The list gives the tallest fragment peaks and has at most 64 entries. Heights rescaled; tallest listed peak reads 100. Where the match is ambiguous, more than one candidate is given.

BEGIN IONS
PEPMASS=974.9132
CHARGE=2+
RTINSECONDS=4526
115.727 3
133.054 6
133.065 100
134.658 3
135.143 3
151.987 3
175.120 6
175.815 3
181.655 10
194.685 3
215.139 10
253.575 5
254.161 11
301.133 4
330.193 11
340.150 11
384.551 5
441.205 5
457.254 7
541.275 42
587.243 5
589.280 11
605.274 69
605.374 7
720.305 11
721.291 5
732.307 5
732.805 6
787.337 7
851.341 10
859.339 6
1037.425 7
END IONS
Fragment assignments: 175.12 = y1 +R | 605.27 = y5 | 720.31 = y6 +D | 851.34 = y7 +M | 1037.43 = y8 +W | 732.31 = y12²⁺ | 541.28 = y5-CH4SO | 787.34 = y14-H2O²⁺ | 340.15 = b3-H2O | 215.14 = a2 | 732.81 = y12²⁺ 13C
Best hit: EIDAGPTNNWMDPGEM[Oxidation]R (confidence 90%)
Modified residues: oxidation on M16
Molecular formula: C80H121N23O30S2
Precursor error: +1.4 ppm
Cleavages seen: 6 of 16
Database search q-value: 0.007
From protein: Phosphoenolpyruvate carboxykinase [GTP] (pckG, P9WIH3)
Location: 93-109
Species: Mycobacterium tuberculosis
Observed mass: 1947.812 Da

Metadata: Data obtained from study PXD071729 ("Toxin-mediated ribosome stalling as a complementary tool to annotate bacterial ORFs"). Biological source: Mycobacterium tuberculosis H37Rv. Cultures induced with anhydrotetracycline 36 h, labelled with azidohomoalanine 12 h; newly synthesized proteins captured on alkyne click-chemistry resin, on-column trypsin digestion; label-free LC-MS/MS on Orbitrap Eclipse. Proteolytic enzyme: trypsin. Instrument used: Orbitrap Eclipse.